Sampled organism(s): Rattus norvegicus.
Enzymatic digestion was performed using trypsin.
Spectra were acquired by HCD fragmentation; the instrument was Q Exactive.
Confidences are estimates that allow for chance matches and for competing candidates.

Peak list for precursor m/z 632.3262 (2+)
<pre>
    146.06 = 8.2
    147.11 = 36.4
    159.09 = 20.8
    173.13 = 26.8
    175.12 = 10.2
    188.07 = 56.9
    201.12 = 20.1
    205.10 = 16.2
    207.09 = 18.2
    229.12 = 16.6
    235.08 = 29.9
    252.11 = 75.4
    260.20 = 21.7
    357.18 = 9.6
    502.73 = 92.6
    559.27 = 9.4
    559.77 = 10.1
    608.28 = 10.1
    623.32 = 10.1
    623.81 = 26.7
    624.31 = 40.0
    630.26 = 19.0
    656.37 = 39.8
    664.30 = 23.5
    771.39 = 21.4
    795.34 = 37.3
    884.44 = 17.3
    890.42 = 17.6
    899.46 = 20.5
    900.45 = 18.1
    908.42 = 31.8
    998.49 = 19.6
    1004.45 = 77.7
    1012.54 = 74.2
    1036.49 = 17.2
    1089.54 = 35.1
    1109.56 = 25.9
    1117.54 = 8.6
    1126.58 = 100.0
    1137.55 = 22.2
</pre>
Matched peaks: [(147.11, "y1"), (260.20, "y2"), (771.39, "y6"), (899.46, "y7"), (1012.54, "y8"), (1126.58, "y9"), (252.11, "b2"), (630.26, "b5"), (890.42, "b7"), (1004.45, "b8"), (502.73, "b8++"), (1117.54, "b9"), (559.27, "b9++"), (1109.56, "y9-NH3"), (235.08, "b2-NH3"), (1089.54, "a9"), (623.32, "prec-H2O++"), (623.81, "prec-NH3++"), (624.31, "prec-NH3++ M+1")]
Sequence: HNLQDFINIK + a sodium ion in place of a proton (+21.982 Da) (site open)
Certainty: high, 90%
Precursor neutral mass: 1262.638 Da